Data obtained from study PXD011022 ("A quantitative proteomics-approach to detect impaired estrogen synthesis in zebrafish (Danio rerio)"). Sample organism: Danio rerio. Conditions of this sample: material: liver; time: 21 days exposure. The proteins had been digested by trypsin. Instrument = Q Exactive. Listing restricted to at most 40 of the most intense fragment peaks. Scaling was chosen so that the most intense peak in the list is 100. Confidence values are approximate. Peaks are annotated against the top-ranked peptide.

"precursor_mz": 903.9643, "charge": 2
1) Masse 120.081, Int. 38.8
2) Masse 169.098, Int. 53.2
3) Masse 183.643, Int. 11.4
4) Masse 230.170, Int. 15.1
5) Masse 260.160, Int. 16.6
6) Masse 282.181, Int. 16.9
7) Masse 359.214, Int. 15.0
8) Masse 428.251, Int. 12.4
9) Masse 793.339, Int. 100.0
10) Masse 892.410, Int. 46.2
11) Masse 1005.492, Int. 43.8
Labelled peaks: 120.081 is imm(F); 169.098 is internal PA; 230.170 is cleaved tag; 260.160 is y2+; 282.181 is internal IPA; 359.214 is b1+; 428.251 is y4+; 793.339 is b5+; 892.410 is b6+; 1005.492 is b7+
Putative peptide: [TMT6plex]-EMMGDVLFNIPALQ (confidence 90%)
Mods: a TMT 6/10/11-plex tag on the N-terminus | Backbone bonds with an ion: 6 of 13 | Protein: Uncharacterized protein ces2b (ces2b, A0A8M9PZ17) | Protein positions: 1459-1472 | Cleavage: one end was not made by the enzyme